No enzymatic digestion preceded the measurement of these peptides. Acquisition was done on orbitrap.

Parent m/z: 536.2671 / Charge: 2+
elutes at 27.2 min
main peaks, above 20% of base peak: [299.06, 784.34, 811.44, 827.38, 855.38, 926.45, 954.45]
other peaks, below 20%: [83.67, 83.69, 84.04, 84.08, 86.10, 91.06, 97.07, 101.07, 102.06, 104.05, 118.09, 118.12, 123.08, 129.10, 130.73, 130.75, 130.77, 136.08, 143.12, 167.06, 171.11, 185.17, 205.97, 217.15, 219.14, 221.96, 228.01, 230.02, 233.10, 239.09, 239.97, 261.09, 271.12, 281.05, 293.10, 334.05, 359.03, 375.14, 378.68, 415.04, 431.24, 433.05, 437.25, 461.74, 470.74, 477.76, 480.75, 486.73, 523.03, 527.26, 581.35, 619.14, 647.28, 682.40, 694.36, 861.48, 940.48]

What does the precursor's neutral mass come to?
The value is 1070.520 Da, the product of (m/z − 1.00728) and 2.

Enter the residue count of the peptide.
Its length is 9 residues.

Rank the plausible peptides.
MEETRHAVV
Assignment confidence: 99%

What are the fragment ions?
84.04 [E-H2O immonium]; 102.06 [E immonium]; 104.05 [M immonium]; 118.09 [y1]; 143.12 [internal AV-CO]; 171.11 [internal AV]; 217.15 [y2]; 233.10 [a2]; 261.09 [b2]; 461.74 [y8-H2O^2]; 470.74 [y8^2]; 527.26 [parent-H2O^2]; 581.35 [y5]; 647.28 [b5]; 682.40 [y6]; 784.34 [b6]; 811.44 [y7]; 827.38 [a7]; 855.38 [b7]; 926.45 [a8]; 940.48 [y8]; 954.45 [b8]

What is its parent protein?
Copine-2 (CPNE2, Q96FN4), residues 450 to 458.

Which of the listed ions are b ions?
b2, b5, b6, b7 and b8.

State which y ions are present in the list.
y1, y2, y5, y6, y7 and y8.

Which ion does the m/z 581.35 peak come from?
Ion y5 is the peak at m/z 581.35: the last 5 residues (RHAVV), charge 1+.